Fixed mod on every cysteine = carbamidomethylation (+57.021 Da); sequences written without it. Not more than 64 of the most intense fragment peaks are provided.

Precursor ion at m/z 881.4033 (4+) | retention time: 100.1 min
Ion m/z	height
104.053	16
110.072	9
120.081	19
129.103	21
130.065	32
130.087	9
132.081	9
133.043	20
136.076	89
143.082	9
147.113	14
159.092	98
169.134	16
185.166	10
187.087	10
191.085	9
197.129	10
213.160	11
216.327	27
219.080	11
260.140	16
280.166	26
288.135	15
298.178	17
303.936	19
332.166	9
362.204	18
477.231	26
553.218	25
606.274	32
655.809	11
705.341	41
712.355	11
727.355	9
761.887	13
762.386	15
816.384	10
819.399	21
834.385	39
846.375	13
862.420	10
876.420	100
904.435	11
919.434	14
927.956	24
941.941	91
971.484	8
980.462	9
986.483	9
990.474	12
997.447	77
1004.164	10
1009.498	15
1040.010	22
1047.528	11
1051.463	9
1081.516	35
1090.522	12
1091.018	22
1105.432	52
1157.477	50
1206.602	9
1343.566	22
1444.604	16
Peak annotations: 147.11: y1+ +K, 362.20: y3+ +SQ, 477.23: y4+ +D, 606.27: y5+ +E, 705.34: y6+ +V, 834.39: y7+ +E, 997.45: y8+ +Y, 1157.48: y9+ +C, 1343.57: y10+ +W, 1444.60: y11+ +T, 219.08: b2+ +SM, 332.17: b3+ +L, 655.81: b10++, 712.36: b11++ +I, 761.89: b12++ +V, 819.40: b13++ +D, 876.42: b14++ +N, 941.94: b15++ +M, 990.47: b16++ +P, 1040.01: b17++ +V, 1090.52: b18++ +T, 727.36: b18+++, 129.10: y1-H2O+, 130.09: y1-NH3+, 1081.52: b18-H2O++, 191.09: a2+, 169.13: int PV-CO, 185.17: int IV-CO, 197.13: int PV, 213.16: int IV, 260.14: int TW-CO, 280.17: int PVT-H2O, 288.14: int TW, 298.18: int PVT, 104.05: imm(M), 110.07: imm(H), 133.04: imm(C(cam)), 136.08: imm(Y), 159.09: imm(W), 762.39: b12++ isotope, 1091.02: b18++ isotope
Possible sequences: {"SMLLNYQHHWIVDNMPVTWCYEVEDSQK": "99%"}
Modifications: only the fixed ones | From protein: Transmembrane 9 superfamily member 2 (Tm9sf2, P58021) | Species: Mus musculus | Measured neutral mass: 3521.584 Da

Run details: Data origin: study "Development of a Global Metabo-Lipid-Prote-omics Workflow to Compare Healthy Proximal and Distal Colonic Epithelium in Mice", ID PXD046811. Source organism: Mus musculus. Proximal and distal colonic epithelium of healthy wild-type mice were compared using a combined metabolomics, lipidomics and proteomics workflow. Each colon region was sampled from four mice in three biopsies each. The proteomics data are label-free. The sample: genotype: wild type; health: healthy. The peptides result from digestion with trypsin. Data were collected with HCD fragmentation on Q Exactive HF-X.